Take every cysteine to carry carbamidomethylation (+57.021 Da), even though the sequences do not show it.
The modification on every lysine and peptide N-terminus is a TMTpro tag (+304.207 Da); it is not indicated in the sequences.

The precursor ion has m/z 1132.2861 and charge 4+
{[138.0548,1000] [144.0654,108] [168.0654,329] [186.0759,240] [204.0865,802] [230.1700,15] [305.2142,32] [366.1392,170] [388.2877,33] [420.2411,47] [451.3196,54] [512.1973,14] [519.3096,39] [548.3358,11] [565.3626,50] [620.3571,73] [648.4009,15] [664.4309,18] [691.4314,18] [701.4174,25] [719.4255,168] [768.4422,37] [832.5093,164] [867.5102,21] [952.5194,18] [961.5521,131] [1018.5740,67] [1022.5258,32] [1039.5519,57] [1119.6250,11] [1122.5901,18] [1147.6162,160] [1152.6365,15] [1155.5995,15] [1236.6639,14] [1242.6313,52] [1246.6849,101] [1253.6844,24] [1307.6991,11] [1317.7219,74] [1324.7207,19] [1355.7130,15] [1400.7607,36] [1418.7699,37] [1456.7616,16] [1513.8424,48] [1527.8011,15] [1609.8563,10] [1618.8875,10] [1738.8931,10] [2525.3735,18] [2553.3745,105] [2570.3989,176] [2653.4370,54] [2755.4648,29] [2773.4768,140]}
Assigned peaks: 451.32 = y1; 565.36 = y2; 664.43 = y3; 952.52 = y5; 1039.55 = y6; 1152.64 = y7; 1253.68 = y8; 1324.72 = y9; 1609.86 = y12; 1738.89 = y13; 420.24 = b1; 519.31 = b2; 620.36 = b3; 719.43 = b4; 832.51 = b5; 961.55 = b6; 1018.57 = b7; 1147.62 = b8; 1246.68 = b9; 1317.72 = b10; 1418.77 = b11; 1618.89 = b13; 548.34 = y2-NH3; 1022.53 = y6-NH3; 1236.66 = y8-NH3; 1307.70 = y9-NH3; 701.42 = b4-H2O; 1400.76 = b11-H2O; 1513.84 = b12-H2O; 691.43 = a4; 1119.63 = a8; 138.05 = ox HexNAc fragment; 144.07 = ox HexNAc fragment; 168.07 = ox HexNAc-2H2O; 186.08 = ox HexNAc-H2O; 204.09 = ox HexNAc; 366.14 = ox HexHexNAc; 512.20 = ox HexHexNAcFuc; 2570.40 = Y0; 2773.48 = Y1; 305.21 = cleaved tag
Match: DVTVIEGEVATISCQVNK with an N-glycan of about 1956 Da, composition not settled - 90%
Neutral mass: 4525.115 Da

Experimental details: Species: Rattus norvegicus. Sample details: material: hippocampus; time: young adult (8 weeks old at start); tmt mix: ethanol gavage and water gavage rats; fraction: 19. Proteins were digested with trypsin. Instrument = Q Exactive HF.